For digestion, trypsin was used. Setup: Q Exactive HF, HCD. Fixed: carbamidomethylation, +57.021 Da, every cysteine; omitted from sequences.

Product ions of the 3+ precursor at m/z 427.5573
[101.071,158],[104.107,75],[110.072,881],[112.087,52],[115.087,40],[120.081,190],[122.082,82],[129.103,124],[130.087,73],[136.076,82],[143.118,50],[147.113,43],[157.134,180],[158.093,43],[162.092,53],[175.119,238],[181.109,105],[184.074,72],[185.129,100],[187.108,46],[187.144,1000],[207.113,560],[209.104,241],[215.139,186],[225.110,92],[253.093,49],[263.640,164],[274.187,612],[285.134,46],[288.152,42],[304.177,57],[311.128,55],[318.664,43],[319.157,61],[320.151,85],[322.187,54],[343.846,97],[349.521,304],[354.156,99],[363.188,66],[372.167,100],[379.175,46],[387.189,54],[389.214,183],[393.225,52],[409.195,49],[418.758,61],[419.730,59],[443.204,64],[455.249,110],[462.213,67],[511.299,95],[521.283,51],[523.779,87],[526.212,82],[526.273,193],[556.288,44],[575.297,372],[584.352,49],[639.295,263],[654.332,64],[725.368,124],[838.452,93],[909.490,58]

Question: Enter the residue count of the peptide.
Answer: It contains 11 residues.

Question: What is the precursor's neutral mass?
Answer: The value is 1279.650 Da, the product of (m/z − 1.00728) and 3.

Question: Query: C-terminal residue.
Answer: R (arginine).

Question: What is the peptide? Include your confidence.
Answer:
  SFHALAQHDVR: confident, 99%

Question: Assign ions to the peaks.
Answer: 101.071: Imm-Q, 110.072: Imm-H, 112.087: Imm-R-NH3, 120.081: Imm-F, 157.134: int(AL-CO), 158.093: y1-NH3, 175.119: y1, 181.109: int(HA-CO), 185.129: int(AL), 207.113: a2, 209.104: int(HA), 253.093: int(HD), 263.640: y4++, 274.187: y2, 285.134: int(FH), 318.664: y5-H2O++, 319.157: y5-NH3++, 322.187: int(HAL), 349.521: y9+++, 354.156: b3-H2O, 363.188: y6++, 372.167: b3, 389.214: y3, 393.225: int(HALA), 419.730: y7++, 443.204: b4, 455.249: y8++, 523.779: y9++, 526.273: y4, 556.288: b5, 654.332: y5, 725.368: y6, 838.452: y7, 909.490: y8